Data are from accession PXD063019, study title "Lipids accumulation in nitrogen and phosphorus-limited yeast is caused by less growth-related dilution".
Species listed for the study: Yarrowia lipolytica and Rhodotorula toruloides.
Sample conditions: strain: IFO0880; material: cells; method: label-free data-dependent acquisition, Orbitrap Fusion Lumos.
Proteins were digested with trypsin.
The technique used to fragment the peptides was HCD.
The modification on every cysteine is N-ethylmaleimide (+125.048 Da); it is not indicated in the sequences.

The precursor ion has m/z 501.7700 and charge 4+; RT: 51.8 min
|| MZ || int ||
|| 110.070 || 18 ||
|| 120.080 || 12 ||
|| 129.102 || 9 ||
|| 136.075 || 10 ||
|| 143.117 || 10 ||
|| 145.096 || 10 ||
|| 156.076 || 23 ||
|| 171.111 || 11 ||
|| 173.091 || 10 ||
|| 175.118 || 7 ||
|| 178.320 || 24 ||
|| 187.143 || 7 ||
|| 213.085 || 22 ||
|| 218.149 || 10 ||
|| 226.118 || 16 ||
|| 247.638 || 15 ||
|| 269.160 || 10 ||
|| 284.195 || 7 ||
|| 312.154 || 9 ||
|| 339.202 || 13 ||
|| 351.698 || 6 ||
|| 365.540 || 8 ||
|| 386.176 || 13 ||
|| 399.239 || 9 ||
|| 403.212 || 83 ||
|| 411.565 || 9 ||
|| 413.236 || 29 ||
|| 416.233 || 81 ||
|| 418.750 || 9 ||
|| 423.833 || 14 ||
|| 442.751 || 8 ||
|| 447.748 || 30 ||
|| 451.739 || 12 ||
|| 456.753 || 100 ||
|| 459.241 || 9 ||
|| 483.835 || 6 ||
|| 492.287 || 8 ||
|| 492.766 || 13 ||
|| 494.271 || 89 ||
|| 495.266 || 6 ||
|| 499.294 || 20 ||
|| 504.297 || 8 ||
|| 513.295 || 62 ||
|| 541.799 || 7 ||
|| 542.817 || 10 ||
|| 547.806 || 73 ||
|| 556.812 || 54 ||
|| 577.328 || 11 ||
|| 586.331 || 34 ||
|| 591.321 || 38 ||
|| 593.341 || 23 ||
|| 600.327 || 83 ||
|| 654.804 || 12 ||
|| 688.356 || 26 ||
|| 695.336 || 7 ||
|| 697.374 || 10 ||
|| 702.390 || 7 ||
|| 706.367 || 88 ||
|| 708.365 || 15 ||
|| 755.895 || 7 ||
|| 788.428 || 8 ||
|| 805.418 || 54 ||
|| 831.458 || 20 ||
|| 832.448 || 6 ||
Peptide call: RRPSASGLSLSSPDVPQLH (firm, 99%)
Elemental formula: C85H142N28O28; Matched intensity: 66%; Bonds covered: 10 of 18; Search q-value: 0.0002; Precursor neutral mass: 2003.051 Da; Termini: one end was not made by the enzyme
Interpreted peaks:
- 156.08: y(1)
- 269.16: y(2)
- 494.27: y(4)
- 247.64: y(4)²⁺
- 593.34: y(5)
- 708.37: y(6)
- 805.42: y(7)
- 403.21: y(7)²⁺
- 413.24: b(8)²⁺
- 456.75: b(9)²⁺
- 513.30: b(10)²⁺
- 556.81: b(11)²⁺
- 600.33: b(12)²⁺
- 706.37: b(14)²⁺
- 755.90: b(15)²⁺
- 447.75: b(9)-H2O²⁺
- 547.81: b(11)-H2O²⁺
- 591.32: b(12)-H2O²⁺
- 143.12: internal GL-CO
- 171.11: internal GL
- 213.09: internal PD
- 226.12: internal PQ
- 312.15: internal PDV
- 339.20: internal PQL
- 110.07: Imm-H